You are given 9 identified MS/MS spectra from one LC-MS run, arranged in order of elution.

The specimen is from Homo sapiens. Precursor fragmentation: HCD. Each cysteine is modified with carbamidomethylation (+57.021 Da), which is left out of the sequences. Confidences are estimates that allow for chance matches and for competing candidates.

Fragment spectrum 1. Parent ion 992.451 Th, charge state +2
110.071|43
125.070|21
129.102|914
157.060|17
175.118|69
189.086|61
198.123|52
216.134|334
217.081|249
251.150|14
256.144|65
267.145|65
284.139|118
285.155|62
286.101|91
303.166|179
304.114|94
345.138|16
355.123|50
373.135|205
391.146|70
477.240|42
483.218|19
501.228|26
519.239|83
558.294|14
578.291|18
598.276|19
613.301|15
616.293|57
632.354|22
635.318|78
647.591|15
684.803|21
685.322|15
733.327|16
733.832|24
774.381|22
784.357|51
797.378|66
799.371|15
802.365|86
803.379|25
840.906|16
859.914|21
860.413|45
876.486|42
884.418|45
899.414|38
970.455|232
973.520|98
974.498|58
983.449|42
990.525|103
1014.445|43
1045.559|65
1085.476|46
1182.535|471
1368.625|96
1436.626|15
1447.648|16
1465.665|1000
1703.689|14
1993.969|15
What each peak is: 175.118 y1 | 477.240 y5 | 578.291 y6 | 635.318 y7 | 970.455 y10 | 1182.535 y12 | 1368.625 y13 | 684.803 y13++ | 1465.665 y14 | 733.327 y14++ | 797.378 y15++ | 840.906 y16++ | 884.418 y17++ | 217.081 b2 | 304.114 b3 | 391.146 b4 | 519.239 b5 | 616.293 b6 | 802.365 b7 | 899.414 b8 | 1014.445 b9 | 1085.476 b10 | 1447.648 y14-H2O | 286.101 b3-H2O | 373.135 b4-H2O | 501.228 b5-H2O | 598.276 b6-H2O | 784.357 b7-H2O | 189.086 a2 | 774.381 a7 | 983.449 precursor-H2O++ | 198.123 SK-H2O internal | 216.134 SK internal | 256.144 PW-CO internal | 284.139 PW internal | 285.155 SSK-H2O internal | 303.166 SSK internal | 733.832 y14++ M+1
Best candidate: SESSKPWPDATYGTGSASR (99%)
Calculated monoisotopic mass: 1982.8970 Da; Protein match: Thyroid hormone receptor-associated protein 3 (THRAP3, Q9Y2W1)

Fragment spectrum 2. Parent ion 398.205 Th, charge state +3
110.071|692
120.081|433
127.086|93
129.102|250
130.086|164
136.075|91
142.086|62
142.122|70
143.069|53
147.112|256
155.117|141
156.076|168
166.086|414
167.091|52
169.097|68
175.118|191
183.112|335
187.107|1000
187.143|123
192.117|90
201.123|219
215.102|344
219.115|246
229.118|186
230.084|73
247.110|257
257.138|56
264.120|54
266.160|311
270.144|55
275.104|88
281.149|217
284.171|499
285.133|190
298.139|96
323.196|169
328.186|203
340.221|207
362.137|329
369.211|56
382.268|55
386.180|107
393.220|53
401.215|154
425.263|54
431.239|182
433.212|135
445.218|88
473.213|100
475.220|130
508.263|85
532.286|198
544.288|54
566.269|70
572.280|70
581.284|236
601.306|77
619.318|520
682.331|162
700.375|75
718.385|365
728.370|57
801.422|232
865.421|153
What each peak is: 147.112 y1 | 284.171 y2 | 431.239 y3 | 532.286 y4 | 619.318 y5 | 718.385 y6 | 865.421 y7 | 433.212 y7++ | 229.118 b2 | 328.186 b3 | 475.220 b4 | 129.102 y1-H2O | 130.086 y1-NH3 | 266.160 y2-H2O | 601.306 y5-H2O | 700.375 y6-H2O | 801.422 y7-CH4SO | 401.215 y7-CH4SO++ | 201.123 a2 | 362.137 DVM[Oxidation] internal | 386.180 TFH internal | 473.213 STFH internal | 110.071 imm. H | 120.081 imm. F
Best candidate: LDVM[Oxidation]VSTFHK (99%)
Calculated monoisotopic mass: 1191.5958 Da; Protein match: Protein S100-A4 (S100A4, P26447)

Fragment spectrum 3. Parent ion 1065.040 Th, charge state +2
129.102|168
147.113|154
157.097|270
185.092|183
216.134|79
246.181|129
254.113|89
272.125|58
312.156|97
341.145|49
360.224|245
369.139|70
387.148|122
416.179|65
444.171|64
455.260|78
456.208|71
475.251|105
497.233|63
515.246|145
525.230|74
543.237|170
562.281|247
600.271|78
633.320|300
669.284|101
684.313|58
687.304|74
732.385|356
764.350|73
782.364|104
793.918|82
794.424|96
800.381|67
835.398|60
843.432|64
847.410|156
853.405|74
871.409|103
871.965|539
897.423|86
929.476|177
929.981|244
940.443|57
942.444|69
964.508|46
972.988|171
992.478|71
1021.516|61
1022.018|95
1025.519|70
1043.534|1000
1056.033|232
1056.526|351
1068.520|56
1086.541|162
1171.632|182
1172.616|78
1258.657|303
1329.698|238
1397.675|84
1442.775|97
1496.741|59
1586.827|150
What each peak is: 147.113 y1 | 246.181 y2 | 360.224 y3 | 475.251 y4 | 562.281 y5 | 633.320 y6 | 732.385 y7 | 847.410 y8 | 1043.534 y10 | 1171.632 y11 | 1258.657 y12 | 1329.698 y13 | 1442.775 y14 | 1586.827 y16 | 793.918 y16++ | 871.965 y18++ | 929.476 y19++ | 972.988 y20++ | 1021.516 y21++ | 185.092 b2 | 272.125 b3 | 387.148 b4 | 444.171 b5 | 543.237 b6 | 600.271 b7 | 687.304 b8 | 800.381 b9 | 871.409 b10 | 1086.541 b12 | 1397.675 b15 | 1496.741 b16 | 942.444 b20++ | 129.102 y1-H2O | 1025.519 y10-H2O | 254.113 b3-H2O | 369.139 b4-H2O | 525.230 b6-H2O | 669.284 b8-H2O | 782.364 b9-H2O | 853.405 b10-H2O | 940.443 b11-H2O | 1068.520 b12-H2O | 157.097 a2 | 416.179 a5 | 515.246 a6 | 1056.033 precursor-H2O++ | 1056.526 precursor-NH3++ | 216.134 SK internal | 312.156 PVD internal | 456.208 PSN[Deamidated]GV internal | 794.424 y16++ M+1 | 929.981 y19++ M+1 | 1022.018 y21++ M+1
Best candidate: SPSN[Deamidated]GVGSLASKPVDVASDNVK (99%)
Calculated monoisotopic mass: 2128.0648 Da; Protein match: Trimeric intracellular cation channel type B (TMEM38B, Q9NVV0)

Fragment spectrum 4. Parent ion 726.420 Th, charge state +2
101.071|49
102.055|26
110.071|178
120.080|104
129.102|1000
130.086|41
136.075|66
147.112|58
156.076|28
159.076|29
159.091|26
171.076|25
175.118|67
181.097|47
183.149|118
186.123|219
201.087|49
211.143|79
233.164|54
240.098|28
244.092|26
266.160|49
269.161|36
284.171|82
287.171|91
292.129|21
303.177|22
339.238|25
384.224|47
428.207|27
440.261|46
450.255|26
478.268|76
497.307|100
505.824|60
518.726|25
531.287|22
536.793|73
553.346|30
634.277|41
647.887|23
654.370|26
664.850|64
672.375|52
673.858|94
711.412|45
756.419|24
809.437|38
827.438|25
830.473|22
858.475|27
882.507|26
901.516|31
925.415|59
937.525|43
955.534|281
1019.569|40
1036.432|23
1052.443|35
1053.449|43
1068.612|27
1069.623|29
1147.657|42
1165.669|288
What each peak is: 147.112 y1 | 284.171 y2 | 440.261 y4 | 553.346 y5 | 711.412 y7 | 858.475 y8 | 955.534 y9 | 478.268 y9++ | 1068.612 y10 | 1165.669 y11 | 159.076 b2 | 287.171 b3 | 384.224 b4 | 497.307 b5 | 450.255 b9++ | 129.102 y1-H2O | 130.086 y1-NH3 | 266.160 y2-H2O | 937.525 y9-H2O | 1147.657 y11-H2O | 269.161 b3-H2O | 339.238 KPL internal | 110.071 imm. H | 120.080 imm. F | 1069.623 y10 M+1
Best candidate: TGKPLPFGTLGVHK (99%)
Calculated monoisotopic mass: 1450.8296 Da; Protein match: DNA ligase 3 (LIG3, P49916)

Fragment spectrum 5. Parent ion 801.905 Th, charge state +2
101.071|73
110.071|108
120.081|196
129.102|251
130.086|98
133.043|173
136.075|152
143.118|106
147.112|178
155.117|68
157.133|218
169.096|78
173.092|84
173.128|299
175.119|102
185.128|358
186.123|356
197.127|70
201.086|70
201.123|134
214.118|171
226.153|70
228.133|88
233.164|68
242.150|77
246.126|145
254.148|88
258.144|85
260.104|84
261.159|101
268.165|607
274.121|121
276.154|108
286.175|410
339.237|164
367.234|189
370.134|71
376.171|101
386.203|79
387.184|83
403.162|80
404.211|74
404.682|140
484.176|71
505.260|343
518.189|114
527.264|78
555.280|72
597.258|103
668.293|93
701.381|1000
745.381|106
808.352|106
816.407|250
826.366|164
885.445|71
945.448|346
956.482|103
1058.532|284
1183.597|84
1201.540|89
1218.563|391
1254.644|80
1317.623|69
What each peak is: 147.112 y1 | 276.154 y2 | 404.211 y3 | 505.260 y4 | 701.381 y6 | 816.407 y7 | 945.448 y8 | 1058.532 y9 | 1218.563 y10 | 1317.623 y11 | 185.128 b2 | 286.175 b3 | 129.102 y1-H2O | 130.086 y1-NH3 | 258.144 y2-H2O | 386.203 y3-H2O | 387.184 y3-NH3 | 1201.540 y10-NH3 | 268.165 b3-H2O | 367.234 b4-H2O | 527.264 b5-H2O | 157.133 a2 | 173.092 AT internal | 173.128 TV-CO internal | 197.127 PV internal | 201.123 TV internal | 246.126 CL-CO internal | 260.104 VC internal | 274.121 CL internal | 403.162 CLE internal | 518.189 CLED internal | 101.071 imm. Q | 133.043 imm. C(cam)
Best candidate: LATVCLEDPVTQEK (99%)
Calculated monoisotopic mass: 1601.7971 Da; Protein match: Anaphase-promoting complex subunit 7 (ANAPC7, Q9UJX3)

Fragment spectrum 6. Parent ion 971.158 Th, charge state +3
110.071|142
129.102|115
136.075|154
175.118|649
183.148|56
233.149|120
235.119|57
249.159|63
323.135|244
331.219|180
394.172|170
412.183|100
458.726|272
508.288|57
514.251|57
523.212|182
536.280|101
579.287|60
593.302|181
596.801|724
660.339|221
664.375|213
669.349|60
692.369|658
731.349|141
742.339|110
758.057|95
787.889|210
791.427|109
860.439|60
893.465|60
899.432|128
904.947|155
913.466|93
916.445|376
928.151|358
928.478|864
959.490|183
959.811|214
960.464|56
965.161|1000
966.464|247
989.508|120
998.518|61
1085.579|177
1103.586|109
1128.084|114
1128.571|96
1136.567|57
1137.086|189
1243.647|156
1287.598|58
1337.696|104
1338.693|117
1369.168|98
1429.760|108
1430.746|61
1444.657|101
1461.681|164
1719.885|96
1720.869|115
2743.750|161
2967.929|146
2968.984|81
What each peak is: 175.118 y1 | 331.219 y2 | 916.445 y7 | 458.726 y7++ | 596.801 y9++ | 1461.681 y12 | 731.349 y12++ | 787.889 y13++ | 904.947 y15++ | 412.183 b4 | 1103.586 b10 | 1337.696 b12 | 669.349 b12++ | 1719.885 b16 | 860.439 b16++ | 998.518 b18++ | 1369.168 b24++ | 899.432 y7-NH3 | 1444.657 y12-NH3 | 1128.084 y19-NH3++ | 323.135 b3-H2O | 394.172 b4-H2O | 523.212 b5-H2O | 1085.579 b10-H2O | 660.339 b12-H2O++ | 989.508 b18-H2O++ | 965.161 precursor-H2O+++ | 235.119 PH internal | 742.339 PTEEER internal | 110.071 imm. H | 136.075 imm. Y | 1338.693 b12 M+1
Best candidate: EPNAEVPRPIPHIGPDYIPTEEERR (90%)
Calculated monoisotopic mass: 2910.4624 Da; Protein match: OCIA domain-containing protein 1 (OCIAD1, Q9NX40)

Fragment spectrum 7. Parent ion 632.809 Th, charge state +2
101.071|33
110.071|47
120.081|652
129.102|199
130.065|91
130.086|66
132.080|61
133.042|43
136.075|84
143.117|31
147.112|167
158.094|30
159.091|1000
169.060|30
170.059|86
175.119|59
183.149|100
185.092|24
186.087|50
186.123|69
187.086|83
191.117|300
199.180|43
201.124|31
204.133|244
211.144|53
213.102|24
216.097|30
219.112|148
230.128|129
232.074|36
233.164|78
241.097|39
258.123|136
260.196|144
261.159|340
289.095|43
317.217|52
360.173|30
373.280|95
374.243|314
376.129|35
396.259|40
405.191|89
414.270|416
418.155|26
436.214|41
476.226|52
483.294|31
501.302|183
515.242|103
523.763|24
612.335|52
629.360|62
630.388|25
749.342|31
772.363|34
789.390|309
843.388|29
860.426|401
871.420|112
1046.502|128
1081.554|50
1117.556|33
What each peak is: 147.112 y1 | 204.133 y2 | 317.217 y3 | 414.270 y4 | 501.302 y5 | 629.360 y6 | 789.390 y7 | 860.426 y8 | 1046.502 y9 | 219.112 b2 | 405.191 b3 | 476.226 b4 | 129.102 y1-H2O | 130.086 y1-NH3 | 186.123 y2-H2O | 396.259 y4-H2O | 483.294 y5-H2O | 612.335 y6-NH3 | 772.363 y7-NH3 | 515.242 y9-NH3++ | 191.117 a2 | 183.149 PL-CO internal | 185.092 SP internal | 211.144 PL internal | 216.097 QS internal | 230.128 AW-CO internal | 232.074 AC internal | 258.123 AW internal | 289.095 CQ internal | 376.129 CQS internal | 418.155 WAC internal | 101.071 imm. Q | 120.081 imm. F | 133.042 imm. C(cam) | 159.091 imm. W
Best candidate: FAWACQSPLGK (99%)
Calculated monoisotopic mass: 1263.6070 Da; Protein match: Nuclear pore complex protein Nup205 (NUP205, Q92621)

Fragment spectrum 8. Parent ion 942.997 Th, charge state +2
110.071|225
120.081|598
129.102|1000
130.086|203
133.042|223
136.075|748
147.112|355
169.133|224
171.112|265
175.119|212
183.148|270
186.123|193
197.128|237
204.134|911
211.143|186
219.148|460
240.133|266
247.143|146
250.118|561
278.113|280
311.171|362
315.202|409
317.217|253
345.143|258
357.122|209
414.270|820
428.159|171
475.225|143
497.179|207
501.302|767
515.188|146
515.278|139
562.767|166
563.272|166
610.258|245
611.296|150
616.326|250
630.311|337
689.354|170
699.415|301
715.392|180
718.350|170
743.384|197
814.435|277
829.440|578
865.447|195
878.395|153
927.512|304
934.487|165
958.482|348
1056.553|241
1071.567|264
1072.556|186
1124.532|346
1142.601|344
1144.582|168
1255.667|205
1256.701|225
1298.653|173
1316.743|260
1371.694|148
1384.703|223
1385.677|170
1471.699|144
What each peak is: 147.112 y1 | 204.134 y2 | 317.217 y3 | 414.270 y4 | 501.302 y5 | 616.326 y6 | 715.392 y7 | 829.440 y9 | 958.482 y10 | 1071.567 y11 | 1142.601 y12 | 515.278 b5 | 630.311 b6 | 743.384 b7 | 814.435 b8 | 927.512 b9 | 1056.553 b10 | 1384.703 b14 | 129.102 y1-H2O | 130.086 y1-NH3 | 186.123 y2-H2O | 240.133 b2-H2O | 934.487 precursor-NH3++ | 171.112 IG internal | 183.148 PI-CO internal | 211.143 PI internal
Best candidate: KEGSLDLALEGGVDSPIGK (99%)
Calculated monoisotopic mass: 1883.9840 Da; Protein match: Harmonin (USH1C, Q9Y6N9)

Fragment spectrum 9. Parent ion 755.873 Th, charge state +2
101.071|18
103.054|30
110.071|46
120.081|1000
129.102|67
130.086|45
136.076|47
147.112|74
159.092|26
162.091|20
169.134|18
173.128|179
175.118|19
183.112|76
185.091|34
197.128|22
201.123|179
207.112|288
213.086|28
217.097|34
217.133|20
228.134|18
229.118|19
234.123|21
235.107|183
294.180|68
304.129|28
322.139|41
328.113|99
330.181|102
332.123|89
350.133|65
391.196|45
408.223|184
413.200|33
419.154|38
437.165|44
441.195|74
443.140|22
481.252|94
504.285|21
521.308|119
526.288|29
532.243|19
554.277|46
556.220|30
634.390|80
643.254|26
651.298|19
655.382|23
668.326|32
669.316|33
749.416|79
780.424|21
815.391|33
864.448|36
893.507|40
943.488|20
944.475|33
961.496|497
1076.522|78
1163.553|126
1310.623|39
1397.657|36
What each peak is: 147.112 y1 | 294.180 y2 | 408.223 y3 | 521.308 y4 | 634.390 y5 | 749.416 y6 | 864.448 y7 | 961.496 y8 | 481.252 y8++ | 1076.522 y9 | 1163.553 y10 | 1310.623 y11 | 1397.657 y12 | 201.123 b2 | 129.102 y1-H2O | 130.086 y1-NH3 | 391.196 y3-NH3 | 504.285 y4-NH3 | 943.488 y8-H2O | 944.475 y8-NH3 | 183.112 b2-H2O | 330.181 b3-H2O | 532.243 b5-H2O | 173.128 a2 | 185.091 DP-CO internal | 207.112 SF-CO internal | 213.086 DP internal | 217.097 SF-H2O internal | 228.134 LN internal | 229.118 DL internal | 235.107 SF internal | 304.129 SFS-H2O internal | 322.139 SFS internal | 328.113 DPD internal | 332.123 FSD-H2O internal | 350.133 FSD internal | 437.165 SFSD internal | 441.195 PDDL internal | 443.140 DPDD internal | 554.277 PDDLL internal | 668.326 PDDLLN internal | 120.081 imm. F
Best candidate: ISFSDPDDLLNFK (99%)
Calculated monoisotopic mass: 1509.7351 Da; Protein match: NEDD8-conjugating enzyme Ubc12 (UBE2M, P61081)